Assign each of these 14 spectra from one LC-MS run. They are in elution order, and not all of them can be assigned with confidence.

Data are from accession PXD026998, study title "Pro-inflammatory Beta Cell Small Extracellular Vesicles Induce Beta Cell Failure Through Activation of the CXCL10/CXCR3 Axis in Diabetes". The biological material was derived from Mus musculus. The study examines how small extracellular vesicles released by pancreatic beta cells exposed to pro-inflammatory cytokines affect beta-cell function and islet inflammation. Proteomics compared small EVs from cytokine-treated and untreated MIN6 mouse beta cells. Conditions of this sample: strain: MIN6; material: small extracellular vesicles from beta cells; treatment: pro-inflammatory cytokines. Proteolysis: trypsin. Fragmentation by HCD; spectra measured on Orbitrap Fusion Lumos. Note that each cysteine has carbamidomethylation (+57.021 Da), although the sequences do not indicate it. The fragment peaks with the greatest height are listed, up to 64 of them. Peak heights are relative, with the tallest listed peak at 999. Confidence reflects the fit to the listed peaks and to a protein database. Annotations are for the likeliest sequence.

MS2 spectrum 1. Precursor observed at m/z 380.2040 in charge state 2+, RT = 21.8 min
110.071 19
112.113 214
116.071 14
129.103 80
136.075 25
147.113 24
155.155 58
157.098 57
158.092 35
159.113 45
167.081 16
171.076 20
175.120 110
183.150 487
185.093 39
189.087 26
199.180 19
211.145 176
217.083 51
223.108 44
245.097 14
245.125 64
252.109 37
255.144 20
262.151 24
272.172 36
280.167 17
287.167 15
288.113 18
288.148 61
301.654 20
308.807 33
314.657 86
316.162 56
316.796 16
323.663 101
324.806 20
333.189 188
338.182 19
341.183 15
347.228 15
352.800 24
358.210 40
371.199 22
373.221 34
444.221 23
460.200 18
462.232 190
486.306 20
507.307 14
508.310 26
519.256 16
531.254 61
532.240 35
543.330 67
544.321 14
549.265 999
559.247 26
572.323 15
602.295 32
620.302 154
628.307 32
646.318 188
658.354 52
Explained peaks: 175.120 = y1; 262.151 = y2; 333.189 = y3; 462.232 = y4; 549.265 = y5; 620.302 = y6; 211.145 = b2; 158.092 = y1-17; 245.125 = y2-17; 316.162 = y3-17; 444.221 = y4-18; 223.108 = y4-17^2; 531.254 = y5-18; 532.240 = y5-17; 602.295 = y6-18; 280.167 = b3-18; 112.113 = a1; 183.150 = a2; 371.199 = p-18^2; 189.087 = internal SE-28; 217.083 = internal SE
Top hit: [Delta:H(2)C(2)]-IASEASR 55%

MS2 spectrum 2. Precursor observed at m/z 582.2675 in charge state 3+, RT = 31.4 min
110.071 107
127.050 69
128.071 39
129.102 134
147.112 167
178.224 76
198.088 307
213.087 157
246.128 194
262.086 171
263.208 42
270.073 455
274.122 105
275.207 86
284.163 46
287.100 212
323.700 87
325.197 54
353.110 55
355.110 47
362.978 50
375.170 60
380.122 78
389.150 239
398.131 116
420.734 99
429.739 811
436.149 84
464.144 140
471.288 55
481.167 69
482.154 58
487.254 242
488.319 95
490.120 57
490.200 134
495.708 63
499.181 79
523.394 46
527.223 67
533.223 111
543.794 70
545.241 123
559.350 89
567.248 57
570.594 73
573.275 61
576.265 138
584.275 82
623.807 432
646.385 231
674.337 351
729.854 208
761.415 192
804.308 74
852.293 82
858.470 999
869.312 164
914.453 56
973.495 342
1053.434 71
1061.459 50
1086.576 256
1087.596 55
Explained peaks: 147.112 = y1; 275.207 = y2; 488.319 = y4; 559.350 = y5; 646.385 = y6; 323.700 = y6^2; 761.415 = y7; 858.470 = y8; 429.739 = y8^2; 973.495 = y9; 487.254 = y9^2; 1086.576 = y10; 543.794 = y10^2; 623.807 = y11^2; 674.337 = y12^2; 729.854 = y13^2; 287.100 = b3; 398.131 = b4; 499.181 = b5; 129.102 = y1-18; 471.288 = y4-17; 420.734 = y8-18^2; 270.073 = b3-17; 380.122 = b4-18; 481.167 = b5-18; 482.154 = b5-17; 869.312 = b8-18; 576.265 = p-18^3; 213.087 = internal Q[Ammonia-loss]T; 246.128 = internal CL-28; 262.086 = internal TC; 274.122 = internal CL; 375.170 = internal TCL; 389.150 = internal CLD; 490.200 = internal TCLD
Top hit: NGDQ[Ammonia-loss]TCLDPDSANVKK 65%; else N[Ammonia-loss]GDQTCLDPDSANVKK 10%
Too few site-determining ions to place the modification firmly.

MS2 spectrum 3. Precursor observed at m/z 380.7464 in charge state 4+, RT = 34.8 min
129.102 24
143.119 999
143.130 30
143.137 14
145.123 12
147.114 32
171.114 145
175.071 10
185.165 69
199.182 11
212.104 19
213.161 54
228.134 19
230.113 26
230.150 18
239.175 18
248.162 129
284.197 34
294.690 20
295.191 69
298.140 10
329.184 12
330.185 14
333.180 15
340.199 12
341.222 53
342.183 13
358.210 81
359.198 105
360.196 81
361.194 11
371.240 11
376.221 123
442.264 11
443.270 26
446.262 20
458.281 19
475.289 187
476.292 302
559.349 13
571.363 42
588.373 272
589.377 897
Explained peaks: 147.114 = y1; 476.292 = y8^2; 589.377 = y10^2; 295.191 = y10^4; 213.161 = b2; 341.222 = b3; 129.102 = y1-18; 185.165 = a2; 340.199 = internal NPK
Top hit: VIQLLKISNPKHK picked at isotope +2 25%

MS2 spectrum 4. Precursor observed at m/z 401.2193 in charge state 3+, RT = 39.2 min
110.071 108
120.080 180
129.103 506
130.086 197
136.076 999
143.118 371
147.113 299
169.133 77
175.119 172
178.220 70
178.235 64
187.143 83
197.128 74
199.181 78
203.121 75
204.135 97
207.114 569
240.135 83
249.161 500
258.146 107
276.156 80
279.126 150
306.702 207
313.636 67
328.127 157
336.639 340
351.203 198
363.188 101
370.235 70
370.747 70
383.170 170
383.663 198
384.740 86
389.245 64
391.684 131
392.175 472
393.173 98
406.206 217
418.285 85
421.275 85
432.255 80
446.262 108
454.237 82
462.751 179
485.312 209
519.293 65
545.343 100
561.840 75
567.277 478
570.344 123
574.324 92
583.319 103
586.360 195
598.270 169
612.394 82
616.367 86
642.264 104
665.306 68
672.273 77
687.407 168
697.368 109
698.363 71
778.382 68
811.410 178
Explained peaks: 147.113 = y1; 276.156 = y2; 389.245 = y3; 446.262 = y4; 583.319 = y5; 697.368 = y6; 811.410 = y7; 406.206 = y7^2; 462.751 = y8^2; 519.293 = y9^2; 129.103 = y1-18; 130.086 = y1-17; 258.146 = y2-18; 454.237 = b8-18^2; 249.161 = a2; 110.071 = H immonium; 136.076 = Y immonium
Top hit: YILNNHGIEK picked at isotope +1 99%
Share of listed intensity explained: 36%
Protein's organism: Mus musculus

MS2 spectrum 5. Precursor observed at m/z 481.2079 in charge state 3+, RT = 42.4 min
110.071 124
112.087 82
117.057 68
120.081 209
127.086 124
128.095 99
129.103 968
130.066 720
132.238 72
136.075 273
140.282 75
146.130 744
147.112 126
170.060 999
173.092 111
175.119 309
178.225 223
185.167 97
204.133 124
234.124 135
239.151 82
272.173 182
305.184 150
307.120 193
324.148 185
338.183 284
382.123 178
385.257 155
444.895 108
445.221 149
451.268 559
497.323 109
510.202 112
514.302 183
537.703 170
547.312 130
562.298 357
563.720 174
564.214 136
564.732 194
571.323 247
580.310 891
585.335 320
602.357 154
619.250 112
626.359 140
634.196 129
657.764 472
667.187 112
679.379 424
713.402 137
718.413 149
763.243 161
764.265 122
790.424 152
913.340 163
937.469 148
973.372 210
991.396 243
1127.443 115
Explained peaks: 175.119 = y1; 338.183 = y2; 451.268 = y3; 580.310 = y4; 679.379 = y5; 1127.443 = y8; 564.214 = y8^2; 634.196 = b4; 763.243 = b5; 382.123 = b5^2; 562.298 = y4-18; 110.071 = H immonium; 112.087 = R-17 immonium; 136.075 = Y immonium
Top hit: KWHEEVEIYR with an iron(III) ion in place of three protons (+52.911 Da); the site is not settled 90%
Protein's organism: Bos taurus

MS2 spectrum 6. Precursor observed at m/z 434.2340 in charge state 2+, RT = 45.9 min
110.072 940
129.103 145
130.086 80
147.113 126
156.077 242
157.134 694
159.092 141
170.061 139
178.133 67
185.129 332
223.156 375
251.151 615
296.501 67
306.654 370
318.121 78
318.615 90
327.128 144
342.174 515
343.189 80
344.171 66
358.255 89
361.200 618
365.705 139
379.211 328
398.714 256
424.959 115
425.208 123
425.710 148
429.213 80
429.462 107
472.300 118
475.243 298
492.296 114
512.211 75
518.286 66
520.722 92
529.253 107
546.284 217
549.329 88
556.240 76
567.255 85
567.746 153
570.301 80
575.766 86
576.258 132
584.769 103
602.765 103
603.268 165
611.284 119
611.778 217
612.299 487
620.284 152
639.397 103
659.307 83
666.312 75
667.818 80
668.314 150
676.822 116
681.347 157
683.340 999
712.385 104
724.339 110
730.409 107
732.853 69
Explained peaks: 156.077 = y1; 475.243 = y3; 612.299 = y4; 306.654 = y4^2; 683.340 = y5; 342.174 = y5^2; 398.714 = y6^2; 185.129 = b2; 549.329 = b5; 712.385 = b6; 666.312 = y5-17; 157.134 = a2; 110.072 = H immonium
Top hit: ALAHRYH 99%
Share of listed intensity explained: 43%

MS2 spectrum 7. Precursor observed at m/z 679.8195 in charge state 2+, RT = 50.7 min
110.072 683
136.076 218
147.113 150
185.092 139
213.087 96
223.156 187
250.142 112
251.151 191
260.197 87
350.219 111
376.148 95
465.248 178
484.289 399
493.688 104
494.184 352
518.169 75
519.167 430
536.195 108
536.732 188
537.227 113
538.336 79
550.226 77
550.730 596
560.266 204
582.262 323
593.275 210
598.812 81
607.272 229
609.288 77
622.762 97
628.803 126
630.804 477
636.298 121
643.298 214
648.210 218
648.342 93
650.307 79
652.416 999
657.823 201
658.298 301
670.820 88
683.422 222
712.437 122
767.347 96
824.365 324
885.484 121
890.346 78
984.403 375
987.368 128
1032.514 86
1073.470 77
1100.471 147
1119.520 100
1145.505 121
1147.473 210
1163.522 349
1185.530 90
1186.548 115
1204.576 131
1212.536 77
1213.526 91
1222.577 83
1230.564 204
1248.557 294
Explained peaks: 147.113 = y1; 260.197 = y2; 712.437 = y6; 251.151 = b2; 350.219 = b3; 465.248 = b4; 493.688 = b8^2; 550.226 = b9^2; 1212.536 = b10; 223.156 = a2; 670.820 = p-18^2; 110.072 = H immonium
Top hit: HLVDEPQNLIK, carrying an iron(III) ion in place of three protons (+52.911 Da) at an undetermined site 75%

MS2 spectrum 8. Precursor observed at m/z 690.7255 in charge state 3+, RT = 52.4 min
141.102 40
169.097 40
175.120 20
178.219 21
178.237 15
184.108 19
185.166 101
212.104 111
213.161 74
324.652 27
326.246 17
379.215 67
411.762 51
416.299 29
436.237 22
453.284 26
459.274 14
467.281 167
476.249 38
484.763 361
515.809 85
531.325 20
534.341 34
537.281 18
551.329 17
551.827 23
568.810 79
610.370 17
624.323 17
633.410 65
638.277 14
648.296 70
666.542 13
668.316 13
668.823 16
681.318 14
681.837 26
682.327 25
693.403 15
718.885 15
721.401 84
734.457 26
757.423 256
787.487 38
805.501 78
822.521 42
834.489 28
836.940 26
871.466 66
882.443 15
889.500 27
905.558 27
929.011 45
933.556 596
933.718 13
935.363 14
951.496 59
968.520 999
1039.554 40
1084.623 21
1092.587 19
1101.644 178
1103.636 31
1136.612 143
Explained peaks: no assignments
Top hit: not identified

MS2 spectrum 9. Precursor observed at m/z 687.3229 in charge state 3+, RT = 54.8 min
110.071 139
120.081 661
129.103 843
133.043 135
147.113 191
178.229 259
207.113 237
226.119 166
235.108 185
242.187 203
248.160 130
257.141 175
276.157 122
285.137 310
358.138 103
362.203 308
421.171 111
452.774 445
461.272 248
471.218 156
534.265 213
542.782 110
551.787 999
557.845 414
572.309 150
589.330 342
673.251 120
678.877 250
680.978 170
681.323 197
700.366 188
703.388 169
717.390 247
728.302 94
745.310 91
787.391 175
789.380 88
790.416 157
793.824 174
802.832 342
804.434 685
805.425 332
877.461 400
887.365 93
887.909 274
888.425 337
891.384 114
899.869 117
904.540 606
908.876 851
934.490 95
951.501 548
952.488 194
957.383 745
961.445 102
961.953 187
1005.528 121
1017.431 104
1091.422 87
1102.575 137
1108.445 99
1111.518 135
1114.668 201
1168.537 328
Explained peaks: 147.113 = y1; 703.388 = y5; 790.416 = y6; 877.461 = y7; 1005.528 = y8; 1102.575 = y9; 551.787 = y9^2; 887.909 = y14^2; 961.445 = y15^2; 285.137 = b2; 471.218 = b3; 957.383 = b7; 129.103 = y1-18; 542.782 = y9-18^2; 257.141 = a2; 680.978 = p-18^3; 681.323 = p-17^3; 110.071 = H immonium; 120.081 = F immonium; 961.953 = y15^2 isotope
Top hit: HFWQQDDPQSSWDRVK picked at isotope +1 99%
Share of listed intensity explained: 37%
Protein's organism: Bos taurus

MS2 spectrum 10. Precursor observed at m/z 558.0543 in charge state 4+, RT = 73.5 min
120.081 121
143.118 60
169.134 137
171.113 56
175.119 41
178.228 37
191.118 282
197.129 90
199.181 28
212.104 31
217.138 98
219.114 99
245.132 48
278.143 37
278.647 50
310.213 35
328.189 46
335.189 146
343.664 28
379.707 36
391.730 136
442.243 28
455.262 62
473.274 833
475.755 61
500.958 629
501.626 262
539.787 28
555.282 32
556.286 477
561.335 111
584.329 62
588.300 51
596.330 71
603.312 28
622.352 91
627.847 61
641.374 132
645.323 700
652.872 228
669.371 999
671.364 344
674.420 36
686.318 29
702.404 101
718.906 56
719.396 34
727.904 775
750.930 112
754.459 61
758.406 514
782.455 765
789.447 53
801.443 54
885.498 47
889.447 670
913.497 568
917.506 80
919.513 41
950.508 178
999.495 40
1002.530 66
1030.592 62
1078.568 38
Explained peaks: no assignments
Top hit: no confident match

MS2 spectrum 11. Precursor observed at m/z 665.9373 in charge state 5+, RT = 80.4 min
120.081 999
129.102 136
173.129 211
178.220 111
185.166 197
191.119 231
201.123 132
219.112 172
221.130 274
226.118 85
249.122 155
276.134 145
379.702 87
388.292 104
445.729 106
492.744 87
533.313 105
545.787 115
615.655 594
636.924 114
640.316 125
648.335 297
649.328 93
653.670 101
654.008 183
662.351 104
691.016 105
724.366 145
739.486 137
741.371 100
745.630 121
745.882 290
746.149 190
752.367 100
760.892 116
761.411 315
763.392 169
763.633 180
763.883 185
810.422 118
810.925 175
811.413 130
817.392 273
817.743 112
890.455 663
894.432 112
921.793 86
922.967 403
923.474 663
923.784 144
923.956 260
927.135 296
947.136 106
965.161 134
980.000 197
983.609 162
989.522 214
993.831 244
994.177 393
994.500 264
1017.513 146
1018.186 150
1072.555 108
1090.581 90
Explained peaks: 379.702 = y6^2; 492.744 = y8^2; 640.316 = y11^2; 760.892 = y13^2; 810.422 = y14^2; 922.967 = y16^2; 615.655 = y16^3; 980.000 = y17^2; 653.670 = y17^3; 648.335 = b5; 761.411 = b6; 890.455 = b7; 445.729 = b7^2; 989.522 = b8; 1090.581 = b9; 545.787 = b9^2; 741.371 = y6-17; 752.367 = y13-17^2; 1072.555 = b9-18; 894.432 = b15-17^2; 120.081 = F immonium; 654.008 = y17^3 isotope; 810.925 = y14^2 isotope; 923.474 = y16^2 isotope
Top hit: ARFSWIEVTFENPQVQIHASPEHVVM[Oxidation]TR picked at isotope +1 55%; else ARFSWIEVTFEN[Deamidated]PQVQIHASPEHVVM[Oxidation]TR 15%; else ARFSWIEVTFENPQ[Deamidated]VQIHASPEHVVM[Oxidation]TR 15%

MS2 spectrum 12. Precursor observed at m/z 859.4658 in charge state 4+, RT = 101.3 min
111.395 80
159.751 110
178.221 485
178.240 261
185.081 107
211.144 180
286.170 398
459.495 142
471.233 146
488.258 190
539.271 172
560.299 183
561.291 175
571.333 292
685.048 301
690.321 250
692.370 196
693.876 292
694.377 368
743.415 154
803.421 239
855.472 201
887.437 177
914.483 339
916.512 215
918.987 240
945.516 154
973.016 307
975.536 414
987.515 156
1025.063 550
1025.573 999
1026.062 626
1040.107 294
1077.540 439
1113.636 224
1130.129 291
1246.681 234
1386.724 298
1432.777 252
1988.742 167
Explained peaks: no assignments
Top hit: unknown

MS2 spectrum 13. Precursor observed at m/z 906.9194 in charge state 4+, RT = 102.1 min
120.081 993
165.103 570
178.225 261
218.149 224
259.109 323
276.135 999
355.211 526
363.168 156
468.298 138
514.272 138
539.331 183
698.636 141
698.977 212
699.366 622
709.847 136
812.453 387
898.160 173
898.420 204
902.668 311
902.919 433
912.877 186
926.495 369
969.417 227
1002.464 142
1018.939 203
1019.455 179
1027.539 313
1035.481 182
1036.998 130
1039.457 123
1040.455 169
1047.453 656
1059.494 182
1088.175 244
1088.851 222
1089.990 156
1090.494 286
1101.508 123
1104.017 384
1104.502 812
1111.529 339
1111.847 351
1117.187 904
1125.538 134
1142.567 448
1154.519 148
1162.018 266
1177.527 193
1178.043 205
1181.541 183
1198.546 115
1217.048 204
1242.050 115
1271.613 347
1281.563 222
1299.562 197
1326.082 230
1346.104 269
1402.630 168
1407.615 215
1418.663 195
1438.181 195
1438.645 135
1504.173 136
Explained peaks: 218.149 = y2; 355.211 = y3; 468.298 = y4; 539.331 = y5; 699.366 = y6; 812.453 = y7; 926.495 = y8; 1027.539 = y9; 514.272 = y9^2; 1142.567 = y10; 1271.613 = y11; 1418.663 = y12; 709.847 = y12^2; 1101.508 = y19^2; 1181.541 = y20^2; 1217.048 = y21^2; 1281.563 = y22^2; 1002.464 = y26^3; 1035.481 = y27^3; 1088.175 = y29^3; 1117.187 = y30^3; 276.135 = b2; 363.168 = b3; 1125.538 = y10-17; 259.109 = b2-17; 902.668 = p-17^4; 120.081 = F immonium; 902.919 = p-17^4 isotope
Top hit: FQSSAVMALQEACEAYLVGLFEDTNLCAIHAK plus a potassium ion in place of a proton (+37.956 Da), site not determined 90%

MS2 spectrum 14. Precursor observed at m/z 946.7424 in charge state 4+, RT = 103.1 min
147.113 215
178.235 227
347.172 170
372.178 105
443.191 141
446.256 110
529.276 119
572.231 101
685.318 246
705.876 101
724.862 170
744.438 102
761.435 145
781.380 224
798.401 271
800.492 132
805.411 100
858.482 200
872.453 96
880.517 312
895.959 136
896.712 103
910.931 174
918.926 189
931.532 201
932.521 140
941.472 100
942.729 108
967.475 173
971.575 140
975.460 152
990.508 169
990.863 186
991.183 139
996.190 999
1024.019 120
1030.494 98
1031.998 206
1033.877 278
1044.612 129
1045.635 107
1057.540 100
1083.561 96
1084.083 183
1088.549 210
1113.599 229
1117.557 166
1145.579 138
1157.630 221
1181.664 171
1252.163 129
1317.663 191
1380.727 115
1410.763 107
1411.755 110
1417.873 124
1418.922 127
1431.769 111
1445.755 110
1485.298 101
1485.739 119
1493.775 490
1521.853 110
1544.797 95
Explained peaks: 147.113 = y1; 1113.599 = y10; 1410.763 = y13; 705.876 = y13^2; 918.926 = y17^2; 975.460 = y18^2; 1031.998 = y19^2; 1088.549 = y20^2; 1252.163 = y23^2; 1380.727 = y26^2; 1493.775 = y28^2; 443.191 = b4; 572.231 = b5; 685.318 = b6; 798.401 = b7; 781.380 = b7-17; 372.178 = internal EEL; 1411.755 = y13 isotope
Top hit: ANQEELLPEGSITLIILLTDGDPTVGETNPLNIQK with a potassium ion in place of a proton (+37.956 Da) (unlocalised) 40%